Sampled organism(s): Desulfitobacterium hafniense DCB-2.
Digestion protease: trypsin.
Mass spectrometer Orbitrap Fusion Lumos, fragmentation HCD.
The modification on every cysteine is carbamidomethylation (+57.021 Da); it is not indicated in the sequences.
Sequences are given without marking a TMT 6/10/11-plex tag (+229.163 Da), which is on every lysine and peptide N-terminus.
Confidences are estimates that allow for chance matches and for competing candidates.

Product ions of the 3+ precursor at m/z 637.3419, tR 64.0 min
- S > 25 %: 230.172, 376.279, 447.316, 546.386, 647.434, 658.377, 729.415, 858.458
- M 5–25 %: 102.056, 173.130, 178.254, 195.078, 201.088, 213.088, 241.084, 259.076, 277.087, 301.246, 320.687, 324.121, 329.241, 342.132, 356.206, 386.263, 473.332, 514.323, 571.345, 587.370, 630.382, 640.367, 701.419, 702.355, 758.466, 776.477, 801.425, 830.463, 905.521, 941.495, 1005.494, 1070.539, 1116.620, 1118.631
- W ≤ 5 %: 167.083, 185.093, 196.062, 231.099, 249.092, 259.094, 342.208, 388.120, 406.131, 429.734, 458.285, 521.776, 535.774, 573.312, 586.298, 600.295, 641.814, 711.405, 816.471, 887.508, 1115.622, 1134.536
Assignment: VGQGSAEM(ox)Q(deam)ETVAK [confident]
Molecular formula: C74[13C]8H138N18[15N]2O29S; Calculated mass: 1908.9868 Da; Mass error: +8.9 ppm; Explained intensity: 79%; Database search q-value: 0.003; Organism: Desulfitobacterium hafniense; Neutral mass: 1909.004 Da; Stretches of unproven order: none
Peak assignments: imm. E (102.056); internal AE (201.088); internal ET-H2O (213.088); intact tag (230.172); internal ET (231.099); internal Q(deam)E-H2O (241.084); internal EM(ox)-CO (249.092); internal EM(ox)-H2O (259.076); internal Q(deam)E (259.094); internal EM(ox) (277.087); a1 (301.246); b1 (329.241); y1 (376.279); b2 (386.263); internal EM(ox)Q(deam)-H2O (388.120); internal EM(ox)Q(deam) (406.131); y2 (447.316); b3 (514.323); y3 (546.386); b4 (571.345); a5 (630.382); b5-H2O (640.367); y4 (647.434); b5 (658.377); a6 (701.419); b6-H2O (711.405); b6 (729.415); y5-H2O (758.466); y5 (776.477); a7 (830.463); b7 (858.458); y6-H2O (887.508); y6 (905.521); b8-CH4SO (941.495); b8 (1005.494); b9-CH4SO (1070.539); b9 (1134.536)